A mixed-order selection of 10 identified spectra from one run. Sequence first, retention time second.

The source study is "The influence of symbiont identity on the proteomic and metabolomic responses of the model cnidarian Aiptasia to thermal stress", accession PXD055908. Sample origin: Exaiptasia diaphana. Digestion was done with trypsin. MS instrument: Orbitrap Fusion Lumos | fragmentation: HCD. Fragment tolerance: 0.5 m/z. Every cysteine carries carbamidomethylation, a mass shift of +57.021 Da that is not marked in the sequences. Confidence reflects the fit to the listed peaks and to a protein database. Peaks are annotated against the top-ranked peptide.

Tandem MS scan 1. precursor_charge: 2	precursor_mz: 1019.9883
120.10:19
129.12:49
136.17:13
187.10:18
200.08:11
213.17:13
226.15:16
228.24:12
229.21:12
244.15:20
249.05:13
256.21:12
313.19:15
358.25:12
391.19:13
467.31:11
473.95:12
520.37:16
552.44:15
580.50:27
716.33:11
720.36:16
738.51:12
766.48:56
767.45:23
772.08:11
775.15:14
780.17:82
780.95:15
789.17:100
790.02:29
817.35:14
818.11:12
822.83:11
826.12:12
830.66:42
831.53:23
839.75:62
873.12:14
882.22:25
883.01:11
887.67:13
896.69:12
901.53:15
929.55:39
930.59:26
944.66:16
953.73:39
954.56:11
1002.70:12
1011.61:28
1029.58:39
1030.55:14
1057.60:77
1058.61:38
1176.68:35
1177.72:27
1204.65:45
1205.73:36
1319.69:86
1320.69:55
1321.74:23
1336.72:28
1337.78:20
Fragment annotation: {"y2 +DD": 249.05, "y6": 720.36, "b2 +RV": 256.21, "b3 +G": 313.19, "b5 +PG": 467.31, "b6 +L": 580.50, "b8 +GE": 766.48, "b9 +Y": 929.55, "b10 +Q": 1057.60, "b11 +F": 1204.65, "b12 +D": 1319.69, "b14^2+ +KE": 789.17, "b15^2+ +T": 839.75, "b17^2+ +LD": 953.73, "y7-H2O": 817.35, "a1": 129.12, "a2": 228.24, "a6": 552.44, "a8": 738.51, "a9": 901.53, "imm. F": 120.10, "imm. Y": 136.17, "b8 M+1": 767.45, "b9 M+1": 930.59, "b10 M+1": 1058.61, "b11 M+1": 1205.73, "b12 M+1": 1320.69}
Peptide call: RVGPGLGEYQFDKETLDD (confidence 0.99)
Eluted at 46.4 min

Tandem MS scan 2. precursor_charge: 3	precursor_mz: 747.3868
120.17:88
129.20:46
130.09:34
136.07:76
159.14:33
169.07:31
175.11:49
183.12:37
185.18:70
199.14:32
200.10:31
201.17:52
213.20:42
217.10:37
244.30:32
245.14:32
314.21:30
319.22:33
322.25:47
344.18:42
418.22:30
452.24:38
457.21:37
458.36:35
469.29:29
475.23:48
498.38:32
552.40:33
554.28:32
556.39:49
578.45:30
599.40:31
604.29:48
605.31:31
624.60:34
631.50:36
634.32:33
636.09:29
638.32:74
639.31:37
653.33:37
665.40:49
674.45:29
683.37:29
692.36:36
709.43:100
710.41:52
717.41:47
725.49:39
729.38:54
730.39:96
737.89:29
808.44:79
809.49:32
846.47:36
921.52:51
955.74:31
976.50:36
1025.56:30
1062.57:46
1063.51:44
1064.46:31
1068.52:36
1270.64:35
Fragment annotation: {"y1 +R": 175.11, "y3 +YN": 452.24, "y4 +W": 638.32, "y5 +A": 709.43, "y6 +V": 808.44, "y7 +L": 921.52, "y8 +F": 1068.52, "y10 +TT": 1270.64, "y10^2+": 636.09, "b2 +VL": 213.20, "b4 +ED": 457.21, "b5 +V": 556.39, "b6 +P": 653.33, "b17^2+": 976.50, "a2": 185.18, "a3": 314.21, "imm. F": 120.17, "imm. Y": 136.07, "imm. W": 159.14, "y4 M+1": 639.31, "y5 M+1": 710.41, "y6 M+1": 809.49}
Peptide call: VLEDVPVM[Oxidation]ATTFLVAWYNR (confidence 0.99)
Eluted at 81.8 min

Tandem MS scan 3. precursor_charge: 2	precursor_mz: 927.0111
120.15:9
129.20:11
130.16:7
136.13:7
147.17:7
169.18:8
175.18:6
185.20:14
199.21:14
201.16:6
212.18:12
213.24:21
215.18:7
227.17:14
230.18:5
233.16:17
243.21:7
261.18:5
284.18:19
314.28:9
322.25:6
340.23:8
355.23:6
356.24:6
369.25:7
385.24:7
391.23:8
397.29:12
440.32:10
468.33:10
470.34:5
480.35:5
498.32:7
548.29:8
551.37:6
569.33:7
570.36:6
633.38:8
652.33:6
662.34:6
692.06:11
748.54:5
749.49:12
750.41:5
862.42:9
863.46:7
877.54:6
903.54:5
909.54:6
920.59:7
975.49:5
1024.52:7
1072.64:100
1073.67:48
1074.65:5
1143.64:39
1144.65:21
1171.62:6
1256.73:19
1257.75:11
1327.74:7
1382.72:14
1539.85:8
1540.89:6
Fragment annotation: {"y1 +R": 175.18, "y2 +F": 322.25, "y4 +PE": 548.29, "y5 +N": 662.34, "y6 +S": 749.49, "y7 +L": 862.42, "y8 +L": 975.49, "y9 +P": 1072.64, "y10 +A": 1143.64, "y11 +L": 1256.73, "y12 +A": 1327.74, "y14 +PD": 1539.85, "y16^2+ +LT": 877.54, "b2 +VL": 213.24, "b3 +T": 314.28, "a2": 185.20, "a5": 498.32, "a6": 569.33, "imm. F": 120.15, "y6 M+1": 750.41, "y9 M+1": 1073.67, "y10 M+1": 1144.65, "y11 M+1": 1257.75, "y14 M+1": 1540.89}
Peptide call: VLTPDALAPLLSNPEFR (confidence 0.99)
Eluted at 71.5 min

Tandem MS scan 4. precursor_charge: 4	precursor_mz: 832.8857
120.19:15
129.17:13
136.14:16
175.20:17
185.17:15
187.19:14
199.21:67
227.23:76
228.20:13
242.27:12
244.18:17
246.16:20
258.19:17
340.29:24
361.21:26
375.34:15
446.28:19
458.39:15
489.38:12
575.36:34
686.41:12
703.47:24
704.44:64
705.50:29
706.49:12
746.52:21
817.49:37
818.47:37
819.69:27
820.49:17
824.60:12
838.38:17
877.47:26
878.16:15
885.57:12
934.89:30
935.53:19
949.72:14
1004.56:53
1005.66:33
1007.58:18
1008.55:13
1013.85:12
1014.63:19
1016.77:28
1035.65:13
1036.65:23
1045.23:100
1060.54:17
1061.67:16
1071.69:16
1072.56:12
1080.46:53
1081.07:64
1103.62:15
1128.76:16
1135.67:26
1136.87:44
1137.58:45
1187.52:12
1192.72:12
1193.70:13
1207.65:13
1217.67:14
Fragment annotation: {"y1 +R": 175.20, "y2 +A": 246.16, "y3 +E": 375.34, "y4 +A": 446.28, "y5 +E": 575.36, "y6 +E": 704.44, "y7 +L": 817.49, "y9 +NE": 1060.54, "y18^2+": 1071.69, "y20^2+ +DE": 1193.70, "b2 +AD": 187.19, "b10": 1187.52, "b15^2+": 885.57, "b21^3+": 838.38, "y6-H2O": 686.41, "imm. Y": 136.14, "y6 M+1": 705.50}
Peptide call: ADEAQQHYDEINNKLQELENELEEAEAR (confidence 0.99)
Eluted at 67.9 min

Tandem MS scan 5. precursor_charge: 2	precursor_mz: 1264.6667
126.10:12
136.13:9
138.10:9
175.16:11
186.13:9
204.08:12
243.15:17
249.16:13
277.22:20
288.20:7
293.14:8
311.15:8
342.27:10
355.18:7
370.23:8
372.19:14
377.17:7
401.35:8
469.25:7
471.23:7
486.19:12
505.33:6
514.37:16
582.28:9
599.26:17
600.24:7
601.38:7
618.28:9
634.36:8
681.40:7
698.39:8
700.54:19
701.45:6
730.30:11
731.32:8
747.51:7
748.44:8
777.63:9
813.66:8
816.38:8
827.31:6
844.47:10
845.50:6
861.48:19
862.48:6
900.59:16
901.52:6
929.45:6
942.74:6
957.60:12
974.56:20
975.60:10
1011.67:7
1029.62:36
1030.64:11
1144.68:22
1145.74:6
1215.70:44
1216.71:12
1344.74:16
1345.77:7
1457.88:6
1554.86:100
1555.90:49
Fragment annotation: {"y1 +R": 175.16, "y2 +I": 288.20, "y3 +L": 401.35, "y4 +L": 514.37, "y6 +GE": 700.54, "y7 +L": 813.66, "y8 +S": 900.59, "y9 +E": 1029.62, "y10 +D": 1144.68, "y11 +A": 1215.70, "y12 +E": 1344.74, "y13 +L": 1457.88, "y14 +P": 1554.86, "b2 +IY": 277.22, "b5 +VNQ": 618.28, "b6 +E": 747.51, "b7 +N": 861.48, "b8 +L": 974.56, "b6-NH3": 730.30, "b7-NH3": 844.47, "b8-NH3": 957.60, "a2": 249.16, "imm. Y": 136.13, "y6 M+1": 701.45, "b7-NH3 M+1": 845.50, "b7 M+1": 862.48, "y8 M+1": 901.52, "b8 M+1": 975.60, "y9 M+1": 1030.64, "y10 M+1": 1145.74, "y11 M+1": 1216.71, "y12 M+1": 1345.77, "y14 M+1": 1555.90}
Peptide call: IYVNQENLPLEADESLGELLIR (confidence 0.99)
Eluted at 77.6 min

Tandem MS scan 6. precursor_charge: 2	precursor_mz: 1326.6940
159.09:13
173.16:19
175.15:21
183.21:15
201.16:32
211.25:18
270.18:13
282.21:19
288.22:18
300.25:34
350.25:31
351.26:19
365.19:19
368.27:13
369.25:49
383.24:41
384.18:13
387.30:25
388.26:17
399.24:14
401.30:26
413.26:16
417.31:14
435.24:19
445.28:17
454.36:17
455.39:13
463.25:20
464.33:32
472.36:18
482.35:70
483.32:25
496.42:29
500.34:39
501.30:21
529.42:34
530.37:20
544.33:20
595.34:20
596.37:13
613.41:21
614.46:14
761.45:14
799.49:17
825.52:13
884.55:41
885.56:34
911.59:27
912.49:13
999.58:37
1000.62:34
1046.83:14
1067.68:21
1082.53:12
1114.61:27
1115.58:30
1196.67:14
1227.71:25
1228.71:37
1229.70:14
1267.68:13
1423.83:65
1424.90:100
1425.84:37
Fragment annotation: {"y1 +R": 175.15, "y2 +I": 288.22, "y3 +L": 401.30, "y4 +Q": 529.42, "y7 +NQI": 884.55, "y8 +D": 999.58, "y9 +D": 1114.61, "y10 +L": 1227.71, "y12 +PV": 1423.83, "b2 +SL": 201.16, "b3 +V": 300.25, "b4 +S": 387.30, "b5 +L": 500.34, "b6 +I": 613.41, "b7 +W": 799.49, "y2-H2O": 270.18, "y3-H2O": 383.24, "b2-H2O": 183.21, "b3-H2O": 282.21, "b4-H2O": 369.25, "b5-H2O": 482.35, "b6-H2O": 595.34, "b10-H2O": 1082.53, "a2": 173.16, "a5": 472.36, "imm. W": 159.09, "y3-H2O M+1": 384.18, "b5-H2O M+1": 483.32}
Peptide call: SLVSLIWGDEEPVLDDNQIQLIR (confidence 0.99)
Eluted at 83.4 min

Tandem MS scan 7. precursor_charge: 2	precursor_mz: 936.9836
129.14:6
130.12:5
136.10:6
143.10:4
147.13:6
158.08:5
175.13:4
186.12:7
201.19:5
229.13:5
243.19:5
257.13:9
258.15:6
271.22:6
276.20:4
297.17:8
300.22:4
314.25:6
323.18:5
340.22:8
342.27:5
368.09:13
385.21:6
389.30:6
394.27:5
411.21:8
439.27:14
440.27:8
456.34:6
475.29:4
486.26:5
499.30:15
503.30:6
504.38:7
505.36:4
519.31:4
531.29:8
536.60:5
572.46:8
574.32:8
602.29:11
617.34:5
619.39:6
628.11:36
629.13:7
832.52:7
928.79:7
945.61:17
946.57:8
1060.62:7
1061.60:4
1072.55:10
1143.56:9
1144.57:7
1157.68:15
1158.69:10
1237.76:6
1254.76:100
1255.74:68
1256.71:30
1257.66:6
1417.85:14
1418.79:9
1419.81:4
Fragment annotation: {"y1 +R": 175.13, "y4 +CLA": 519.31, "y7 +SLI": 832.52, "y8 +L": 945.61, "y9 +D": 1060.62, "y9^2+": 531.29, "y10 +P": 1157.68, "y11 +P": 1254.76, "y11^2+": 628.11, "y12 +Y": 1417.85, "b2 +AA": 143.10, "b3 +N": 257.13, "b5 +AG": 385.21, "b6 +A": 456.34, "b7 +Y": 619.39, "y1-NH3": 158.08, "y3-NH3": 342.27, "y11-NH3": 1237.76, "b5-NH3": 368.09, "b6-NH3": 439.27, "b7-NH3": 602.29, "a4": 300.22, "imm. Y": 136.10, "y8 M+1": 946.57, "y9 M+1": 1061.60, "y10 M+1": 1158.69, "y11 M+1": 1255.74, "y12 M+1": 1418.79}
Peptide call: AANAGAYPPDLSLICLAR (confidence 0.98)
Eluted at 63.5 min

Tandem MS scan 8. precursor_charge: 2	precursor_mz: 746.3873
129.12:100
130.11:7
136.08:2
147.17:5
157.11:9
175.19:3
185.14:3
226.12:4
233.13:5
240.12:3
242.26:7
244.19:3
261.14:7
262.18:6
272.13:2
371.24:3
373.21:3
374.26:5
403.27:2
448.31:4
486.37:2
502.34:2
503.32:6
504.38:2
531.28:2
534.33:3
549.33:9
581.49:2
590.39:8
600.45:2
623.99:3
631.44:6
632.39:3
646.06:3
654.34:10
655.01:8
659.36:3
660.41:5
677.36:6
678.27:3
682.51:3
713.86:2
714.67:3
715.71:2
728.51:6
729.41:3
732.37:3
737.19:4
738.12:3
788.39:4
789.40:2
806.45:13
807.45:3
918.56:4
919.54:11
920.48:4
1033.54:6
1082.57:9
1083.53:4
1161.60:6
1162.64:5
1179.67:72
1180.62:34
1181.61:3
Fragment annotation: {"y1 +K": 147.17, "y2 +D": 262.18, "y4 +GE": 448.31, "y5 +T": 549.33, "y6 +Q": 677.36, "y7 +E": 806.45, "y8 +I": 919.54, "y9 +Y": 1082.57, "y10 +P": 1179.67, "y10^2+": 590.39, "y11^2+ +K": 654.34, "b2 +AL": 185.14, "y1-H2O": 129.12, "y2-H2O": 244.19, "y3-H2O": 373.21, "y3-NH3": 374.26, "y5-H2O": 531.28, "y6-H2O": 659.36, "y6-NH3": 660.41, "y7-H2O": 788.39, "y10-H2O": 1161.60, "a2": 157.11, "imm. Y": 136.08, "y6 M+1": 678.27, "y7 M+1": 807.45, "y8 M+1": 920.48, "y9 M+1": 1083.53, "y10 M+1": 1180.62}
Peptide call: ALKPYIEQTGEDK (confidence 0.99)
Eluted at 20.9 min

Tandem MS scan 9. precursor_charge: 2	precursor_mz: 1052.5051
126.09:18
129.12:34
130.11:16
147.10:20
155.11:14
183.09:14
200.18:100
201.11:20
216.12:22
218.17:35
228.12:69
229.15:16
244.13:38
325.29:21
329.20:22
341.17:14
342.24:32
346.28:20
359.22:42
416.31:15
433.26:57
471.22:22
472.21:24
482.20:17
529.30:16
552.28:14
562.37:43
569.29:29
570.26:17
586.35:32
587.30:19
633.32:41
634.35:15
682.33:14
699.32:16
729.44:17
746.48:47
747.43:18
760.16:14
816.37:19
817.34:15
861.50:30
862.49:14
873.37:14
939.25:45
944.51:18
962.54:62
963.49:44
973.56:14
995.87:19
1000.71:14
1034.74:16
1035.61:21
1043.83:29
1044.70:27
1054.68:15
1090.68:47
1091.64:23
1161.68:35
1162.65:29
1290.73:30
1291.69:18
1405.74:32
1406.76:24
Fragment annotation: {"y1 +K": 147.10, "y2 +A": 218.17, "y3 +Q": 346.28, "y4 +S": 433.26, "y5 +E": 562.37, "y6 +A": 633.32, "y7 +L": 746.48, "y8 +D": 861.50, "y9 +T": 962.54, "y10 +K": 1090.68, "y11 +A": 1161.68, "y12 +E": 1290.73, "y13 +D": 1405.74, "y14^2+ +I": 760.16, "y17^2+ +NED": 939.25, "b2 +NL": 228.12, "b3 +N": 342.24, "b4 +E": 471.22, "b5 +D": 586.35, "b6 +I": 699.32, "y1-H2O": 129.12, "y3-NH3": 329.20, "y4-NH3": 416.31, "y7-NH3": 729.44, "y9-H2O": 944.51, "b3-NH3": 325.29, "b5-NH3": 569.29, "b6-NH3": 682.33, "a2": 200.18, "parent-H2O^2+": 1043.83, "y6 M+1": 634.35, "y7 M+1": 747.43, "y8 M+1": 862.49, "y9 M+1": 963.49, "y10 M+1": 1091.64, "y11 M+1": 1162.65, "y12 M+1": 1291.69, "y13 M+1": 1406.76}
Peptide call: NLNEDIDEAKTDLAESQAK (confidence 0.99)
Eluted at 48.8 min

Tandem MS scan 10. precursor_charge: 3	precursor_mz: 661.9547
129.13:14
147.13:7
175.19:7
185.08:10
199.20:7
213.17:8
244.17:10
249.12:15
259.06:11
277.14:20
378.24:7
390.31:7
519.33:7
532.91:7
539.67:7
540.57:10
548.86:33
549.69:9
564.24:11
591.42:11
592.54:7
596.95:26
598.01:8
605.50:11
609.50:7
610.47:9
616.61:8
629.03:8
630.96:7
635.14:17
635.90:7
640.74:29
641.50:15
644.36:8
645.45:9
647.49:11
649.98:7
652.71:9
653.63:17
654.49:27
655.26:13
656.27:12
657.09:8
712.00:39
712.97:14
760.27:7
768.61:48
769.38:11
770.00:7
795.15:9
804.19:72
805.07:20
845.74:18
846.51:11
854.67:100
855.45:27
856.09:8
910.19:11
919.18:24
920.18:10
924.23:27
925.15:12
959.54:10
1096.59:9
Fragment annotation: {"y1 +R": 175.19, "y3 +SQ": 390.31, "y4 +E": 519.33, "y5 +K": 647.49, "y9^2+": 596.95, "y10^2+ +D": 654.49, "y11^2+ +D": 712.00, "y12^2+ +L": 768.61, "y13^2+ +A": 804.19, "y14^2+ +T": 854.67, "y15^2+ +E": 919.18, "b2 +M[Oxidation]E": 277.14, "b3 +T": 378.24, "y10-H2O^2+": 645.45, "b2-H2O": 259.06, "a2": 249.12}
Peptide call: M[Oxidation]ETALDDCNRDKESQR (confidence 0.99)
Eluted at 12.3 min